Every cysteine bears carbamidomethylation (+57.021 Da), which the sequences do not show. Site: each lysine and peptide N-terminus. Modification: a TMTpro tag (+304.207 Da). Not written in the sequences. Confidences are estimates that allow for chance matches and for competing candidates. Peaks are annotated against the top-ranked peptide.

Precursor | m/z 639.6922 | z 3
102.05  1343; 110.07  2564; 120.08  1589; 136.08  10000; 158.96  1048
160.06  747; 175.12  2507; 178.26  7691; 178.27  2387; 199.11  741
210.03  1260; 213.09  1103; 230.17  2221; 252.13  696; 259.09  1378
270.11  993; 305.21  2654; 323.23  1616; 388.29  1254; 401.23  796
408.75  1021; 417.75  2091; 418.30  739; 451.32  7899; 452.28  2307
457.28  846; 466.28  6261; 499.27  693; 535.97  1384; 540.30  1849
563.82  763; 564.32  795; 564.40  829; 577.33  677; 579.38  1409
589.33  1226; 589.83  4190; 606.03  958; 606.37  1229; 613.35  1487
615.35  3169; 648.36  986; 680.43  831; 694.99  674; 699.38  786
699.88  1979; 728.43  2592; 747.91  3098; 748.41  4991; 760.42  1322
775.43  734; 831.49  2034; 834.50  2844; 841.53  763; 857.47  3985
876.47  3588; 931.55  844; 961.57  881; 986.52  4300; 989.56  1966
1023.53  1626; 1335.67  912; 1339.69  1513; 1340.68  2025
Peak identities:
y1 +K: 451.32
y2 +Q: 579.38
y3 +T: 680.43
y5 +PG: 834.50
y5^2: 417.75
y6 +P: 931.55
y6^2: 466.28
b1 +F: 452.28
b2 +Y: 615.35
b3 +I: 728.43
b4 +E: 857.47
b5 +E: 986.52
y5-H2O^2: 408.75
y6-H2O^2: 457.28
int. PPG: 252.13
E immonium: 102.05
F immonium: 120.08
Y immonium: 136.08
cleaved tag: 305.21
Best match: FYIEEPPGTQK - 99%
Modifications: only the fixed ones; Error: +0.4 ppm; Matched intensity: 43%; Bonds covered: 9 of 10; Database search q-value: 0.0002; Taxon: Mus musculus; Precursor neutral mass: 1916.055 Da

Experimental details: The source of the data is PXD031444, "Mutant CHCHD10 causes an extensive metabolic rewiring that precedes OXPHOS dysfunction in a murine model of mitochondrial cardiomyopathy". Organism: Mus musculus. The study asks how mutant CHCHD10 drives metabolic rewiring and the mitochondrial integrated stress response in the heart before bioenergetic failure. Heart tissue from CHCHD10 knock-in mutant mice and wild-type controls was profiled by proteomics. Experimental condition: material: heart. Digestion enzyme: trypsin. The measurements used Orbitrap Fusion Lumos as the mass spectrometer and HCD for fragmentation.